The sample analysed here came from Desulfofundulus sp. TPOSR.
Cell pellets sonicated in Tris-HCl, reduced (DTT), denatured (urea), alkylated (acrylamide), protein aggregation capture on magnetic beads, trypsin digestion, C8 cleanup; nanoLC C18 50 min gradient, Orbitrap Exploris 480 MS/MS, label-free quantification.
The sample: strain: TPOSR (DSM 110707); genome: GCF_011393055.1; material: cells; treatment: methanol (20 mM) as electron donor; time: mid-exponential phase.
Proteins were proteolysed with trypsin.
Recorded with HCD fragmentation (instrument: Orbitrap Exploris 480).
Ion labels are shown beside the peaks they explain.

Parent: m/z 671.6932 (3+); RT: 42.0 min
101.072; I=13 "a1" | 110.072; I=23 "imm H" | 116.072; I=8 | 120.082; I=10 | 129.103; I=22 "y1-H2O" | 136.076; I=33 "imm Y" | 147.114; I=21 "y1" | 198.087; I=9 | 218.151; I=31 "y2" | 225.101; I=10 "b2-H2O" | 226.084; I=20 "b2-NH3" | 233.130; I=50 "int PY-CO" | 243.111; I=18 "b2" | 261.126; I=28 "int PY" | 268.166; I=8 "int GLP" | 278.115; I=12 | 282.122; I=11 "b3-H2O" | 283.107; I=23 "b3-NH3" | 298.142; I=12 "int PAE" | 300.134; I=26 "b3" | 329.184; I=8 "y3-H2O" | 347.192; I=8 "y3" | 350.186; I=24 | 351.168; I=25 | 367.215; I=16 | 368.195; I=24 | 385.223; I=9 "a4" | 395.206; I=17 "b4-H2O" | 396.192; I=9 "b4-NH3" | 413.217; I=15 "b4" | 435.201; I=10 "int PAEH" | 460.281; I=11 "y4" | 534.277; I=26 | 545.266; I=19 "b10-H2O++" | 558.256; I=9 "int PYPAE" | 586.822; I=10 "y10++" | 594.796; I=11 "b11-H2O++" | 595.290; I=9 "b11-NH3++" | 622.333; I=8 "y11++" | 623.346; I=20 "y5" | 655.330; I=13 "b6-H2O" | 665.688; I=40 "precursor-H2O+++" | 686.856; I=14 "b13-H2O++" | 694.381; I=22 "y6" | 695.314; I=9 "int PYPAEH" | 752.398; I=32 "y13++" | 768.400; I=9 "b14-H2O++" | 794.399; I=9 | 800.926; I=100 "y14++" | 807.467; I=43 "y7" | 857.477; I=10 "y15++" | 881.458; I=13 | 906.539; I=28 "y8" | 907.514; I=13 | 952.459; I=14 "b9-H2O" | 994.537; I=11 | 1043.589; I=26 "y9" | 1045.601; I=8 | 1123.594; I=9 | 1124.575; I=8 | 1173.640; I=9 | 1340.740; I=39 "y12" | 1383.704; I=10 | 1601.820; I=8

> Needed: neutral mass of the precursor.
It is 2012.058 Da, since (m/z − 1.00728) × 3 gives that value.

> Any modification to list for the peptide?
No.

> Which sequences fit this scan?
QNGLPYPAEHVLAYLEAK [99%]

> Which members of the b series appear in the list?
b2, b3 and b4.

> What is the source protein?
NADH-FMN oxidoreductase RutF, flavin reductase (DIM6/NTAB) family (SAMN02745219_01641, A0A1M6G5Z1, Desulfofundulus thermosubterraneus), residues 99 to 116.

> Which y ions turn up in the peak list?
y1, y2, y3, y4, y5, y6, y7, y8, y9, y10, y11, y12, y13, y14 and y15.

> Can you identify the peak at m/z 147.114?
The peak at m/z 147.114 is assigned to y1, which represents the last residue (K), charge 1+.